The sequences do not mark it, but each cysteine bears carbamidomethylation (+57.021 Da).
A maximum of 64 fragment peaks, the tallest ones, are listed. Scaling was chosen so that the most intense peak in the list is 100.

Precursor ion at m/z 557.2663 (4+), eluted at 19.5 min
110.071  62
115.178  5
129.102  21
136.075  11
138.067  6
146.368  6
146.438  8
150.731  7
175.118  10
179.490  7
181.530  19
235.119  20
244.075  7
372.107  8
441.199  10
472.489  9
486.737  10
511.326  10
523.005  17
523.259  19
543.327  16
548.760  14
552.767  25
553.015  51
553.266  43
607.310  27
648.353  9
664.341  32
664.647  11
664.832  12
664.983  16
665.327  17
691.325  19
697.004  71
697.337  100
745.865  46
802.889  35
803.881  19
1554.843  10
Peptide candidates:
#1 HPGDSKNYNECIRHETIR (90%)
Mods: only the fixed ones
Chemical formula: C92H144N32O31S
Matched intensity: 72%
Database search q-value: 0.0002
Source protein: Ubiquitin-conjugating enzyme E2 Z (UBE2Z, Q9H832)
Protein positions: 233-250
Taxon: Homo sapiens
Residues whose order the peaks leave open: G3-K6, E10-I17
Fragment ions: 175.12 -> y1; 607.31 -> y9++; 664.34 -> y10++; 745.87 -> y11++; 802.89 -> y12++; 664.65 -> y16+++; 697.00 -> y17+++; 523.01 -> y17++++; 235.12 -> b2; 441.20 -> b8-H2O++; 552.77 -> precursor-H2O++++; 553.02 -> precursor-NH3++++; 110.07 -> immonium H; 136.08 -> immonium Y; 523.26 -> y17++++ M+1; 553.27 -> precursor-NH3++++ M+1; 664.98 -> y16+++ M+1; 697.34 -> y17+++ M+1

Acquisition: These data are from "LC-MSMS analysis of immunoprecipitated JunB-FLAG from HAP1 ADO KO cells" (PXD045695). The sample derives from Homo sapiens. Digestion of the proteins employed trypsin. Acquired on Orbitrap Eclipse with HCD.